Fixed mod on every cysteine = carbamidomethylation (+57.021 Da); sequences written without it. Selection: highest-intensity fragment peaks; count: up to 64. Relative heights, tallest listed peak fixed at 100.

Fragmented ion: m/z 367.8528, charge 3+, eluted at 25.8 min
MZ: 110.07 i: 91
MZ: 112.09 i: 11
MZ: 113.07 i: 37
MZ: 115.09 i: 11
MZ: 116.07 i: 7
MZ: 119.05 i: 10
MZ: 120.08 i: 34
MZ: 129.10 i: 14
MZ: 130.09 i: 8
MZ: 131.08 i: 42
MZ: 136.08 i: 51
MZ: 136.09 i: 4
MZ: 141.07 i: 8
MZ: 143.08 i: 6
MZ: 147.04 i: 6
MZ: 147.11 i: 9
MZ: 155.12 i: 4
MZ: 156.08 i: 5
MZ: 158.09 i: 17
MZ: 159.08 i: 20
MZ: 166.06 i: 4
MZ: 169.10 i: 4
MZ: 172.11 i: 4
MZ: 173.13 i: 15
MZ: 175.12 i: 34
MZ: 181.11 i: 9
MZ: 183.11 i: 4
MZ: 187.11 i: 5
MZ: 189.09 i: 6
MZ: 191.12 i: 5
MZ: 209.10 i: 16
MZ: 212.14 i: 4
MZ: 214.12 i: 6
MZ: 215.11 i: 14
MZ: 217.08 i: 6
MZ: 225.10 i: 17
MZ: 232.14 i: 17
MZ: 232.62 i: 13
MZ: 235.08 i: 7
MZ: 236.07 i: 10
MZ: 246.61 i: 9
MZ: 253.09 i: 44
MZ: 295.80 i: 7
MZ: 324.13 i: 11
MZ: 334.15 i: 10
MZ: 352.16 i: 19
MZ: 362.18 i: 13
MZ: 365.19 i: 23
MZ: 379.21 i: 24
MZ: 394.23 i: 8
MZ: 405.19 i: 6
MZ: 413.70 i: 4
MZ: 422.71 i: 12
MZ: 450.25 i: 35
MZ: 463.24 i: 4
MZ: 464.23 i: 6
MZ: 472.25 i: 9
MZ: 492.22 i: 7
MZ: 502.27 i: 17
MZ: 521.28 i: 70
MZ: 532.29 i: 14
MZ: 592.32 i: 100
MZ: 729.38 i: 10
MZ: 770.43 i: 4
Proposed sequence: GTVDHAAAFGR - 0.99
Formula: C47H72N16O15
Calculated mass: 1100.5363 Da
Mass error: +0.2 ppm
Bond coverage: 9 of 10
Taxon: Oryctolagus cuniculus
Neutral mass: 1100.537 Da
Order not fixed by the main ion series: G1-T2
Fragment matches: 110.07 is immonium H; 112.09 is immonium R-NH3; 115.09 is internal AA-CO; 120.08 is immonium F; 131.08 is a2; 141.07 is b2-H2O; 143.08 is internal AA; 158.09 is y1-NH3; 159.08 is b2; 175.12 is y1; 181.11 is internal HA-CO; 209.10 is internal HA; 214.12 is internal AAA; 215.11 is y2-NH3; 225.10 is internal DH-CO; 232.14 is y2; 246.61 is b5-H2O^2; 253.09 is internal DH; 324.13 is internal DHA; 352.16 is internal VDH; 365.19 is y7^2; 379.21 is y3; 413.70 is y8-H2O^2; 422.71 is y8^2; 450.25 is y4; 463.24 is y9-H2O^2; 492.22 is b5-H2O; 521.28 is y5; 592.32 is y6; 729.38 is y7

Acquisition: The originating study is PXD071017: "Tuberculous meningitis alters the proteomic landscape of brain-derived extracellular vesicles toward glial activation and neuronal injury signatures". Organism: Oryctolagus cuniculus. Experimental condition: material: brain-derived extracellular vesicles. The protease here was trypsin. Mass spectrometer used: Orbitrap Exploris 240.